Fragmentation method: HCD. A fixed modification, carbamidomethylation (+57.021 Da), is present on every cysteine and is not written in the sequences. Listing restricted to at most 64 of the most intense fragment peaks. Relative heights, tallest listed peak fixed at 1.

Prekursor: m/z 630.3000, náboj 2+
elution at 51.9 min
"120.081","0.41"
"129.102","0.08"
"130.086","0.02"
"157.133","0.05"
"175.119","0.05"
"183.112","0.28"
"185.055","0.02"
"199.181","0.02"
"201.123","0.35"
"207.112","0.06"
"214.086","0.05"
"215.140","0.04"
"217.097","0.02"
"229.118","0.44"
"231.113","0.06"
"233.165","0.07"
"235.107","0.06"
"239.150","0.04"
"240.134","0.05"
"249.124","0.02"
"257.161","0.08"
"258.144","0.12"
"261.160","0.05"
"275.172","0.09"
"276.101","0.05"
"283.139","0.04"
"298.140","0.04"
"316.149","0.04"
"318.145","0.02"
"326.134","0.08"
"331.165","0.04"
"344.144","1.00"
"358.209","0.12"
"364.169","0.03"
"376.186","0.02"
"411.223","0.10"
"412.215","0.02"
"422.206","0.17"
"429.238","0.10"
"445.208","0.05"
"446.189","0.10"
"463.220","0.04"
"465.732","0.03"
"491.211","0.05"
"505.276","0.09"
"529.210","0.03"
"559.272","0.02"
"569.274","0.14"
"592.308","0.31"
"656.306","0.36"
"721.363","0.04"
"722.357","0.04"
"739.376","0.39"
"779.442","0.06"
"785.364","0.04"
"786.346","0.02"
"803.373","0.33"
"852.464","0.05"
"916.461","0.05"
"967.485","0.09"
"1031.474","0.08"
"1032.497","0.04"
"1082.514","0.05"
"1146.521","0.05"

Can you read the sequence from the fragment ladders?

Since the precursor at m/z 630.3000 has charge 2+, its neutral mass is 1258.585 Da.

y ladder from the C-terminus, baseline water + proton = 19.018:
y2 275.172: +256.154 = tentatively K + Q, order unknown
y3 422.206: +147.034 = M(+15.99)
y4 569.274: +147.068 = F
y5 656.306: +87.032 = S
y6 803.373: +147.067 = F
y7 916.461: +113.088 = L/I
y9 1146.521: +230.060 = tentatively D + D
Delta mass, final y ion to intact peptide (MH+): 113.07 = L/I

The b-ion series, read from the N-terminus, with a start of 1.007 (one proton):
b2 229.118: +228.111 = tentatively D + L/I, or E + V, or M + P, order unknown
b3 344.144: +115.026 = D

From b 229.118, y 1146.521 and the neutral mass: 115.04 = D

These steps get as far as LDDLFSFM[Oxidation]<256.154>, leaving the gaps open. Read L as L or I.

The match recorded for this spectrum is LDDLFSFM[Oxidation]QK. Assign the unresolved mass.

Gap 256.154 -> QK (256.154)
Peptide mass: 1258.590 Da (calculated).

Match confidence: 99%
Ions assigned:
imm. F 120.081
y1-H2O 129.102
y1-NH3 130.086
a2 201.123
FS-CO internal 207.112
FS-H2O internal 217.097
b2 229.118
LF-CO internal 233.165
FS internal 235.107
y2-H2O 257.161
y2-NH3 258.144
LF internal 261.160
y2 275.172
M[Oxidation]Q internal 276.101
a3 316.149
b3-H2O 326.134
b3 344.144
y3-CH4SO 358.209
DLF internal 376.186
y3 422.206
DLFS internal 463.220
DDLF internal 491.211
y4-CH4SO 505.276
FSFM[Oxidation] internal 529.210
y4 569.274
y5-CH4SO 592.308
y5 656.306
y6-CH4SO 739.376
y6-H2O 785.364
y6-NH3 786.346
y6 803.373
y7-CH4SO 852.464
y7 916.461
y8-CH4SO 967.485
y9-CH4SO 1082.514
y9 1146.521